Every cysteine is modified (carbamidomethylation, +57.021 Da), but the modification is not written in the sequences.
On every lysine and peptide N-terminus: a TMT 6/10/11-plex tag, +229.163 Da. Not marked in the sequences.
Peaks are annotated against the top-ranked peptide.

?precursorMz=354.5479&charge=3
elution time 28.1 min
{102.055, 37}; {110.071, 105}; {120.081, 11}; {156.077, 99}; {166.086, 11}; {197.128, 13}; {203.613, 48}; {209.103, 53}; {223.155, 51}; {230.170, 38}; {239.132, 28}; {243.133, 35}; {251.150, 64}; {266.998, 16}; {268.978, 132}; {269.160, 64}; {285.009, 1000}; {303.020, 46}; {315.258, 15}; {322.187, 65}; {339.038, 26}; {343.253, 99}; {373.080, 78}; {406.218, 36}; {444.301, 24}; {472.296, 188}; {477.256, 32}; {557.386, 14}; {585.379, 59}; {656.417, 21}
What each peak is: 156.077 = y1 +H, 269.160 = y2 +I, 406.218 = y3 +H, 203.613 = y3^2+, 477.256 = y4 +A, 239.132 = y4^2+, 343.253 = b1 +L, 472.296 = b2 +E, 585.379 = b3 +L, 656.417 = b4 +A, 251.150 = y2-H2O, 315.258 = a1, 444.301 = a2, 557.386 = a3, 322.187 = int LAH, 102.055 = E immonium, 110.071 = H immonium, 230.170 = tag ion
Peptide call: LELAHIH, 99%
Mods: only the fixed ones | Formula: C46[13C]4H81N12[15N]O12 | Monoisotopic mass: 1060.6232 Da | Mass error: -1.3 ppm | Share of listed intensity explained: 41% | Backbone bonds with an ion: 6 of 6 | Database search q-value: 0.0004 | Source protein: DNA polymerase III subunit gamma/tau (dnaX, A0ABX6NKG0) | Protein's organism: Oceanidesulfovibrio marinus | Precursor neutral mass: 1060.622 Da | Specificity: one end was not made by the enzyme

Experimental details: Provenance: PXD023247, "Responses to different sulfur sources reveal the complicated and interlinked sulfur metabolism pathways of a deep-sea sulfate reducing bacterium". Species of origin: Oceanidesulfovibrio marinus. Recorded for this sample: run type: fraction series; strain: CS1; material: cells. Protein cleavage by trypsin. The measurements used Q Exactive Plus as the mass spectrometer and HCD for fragmentation.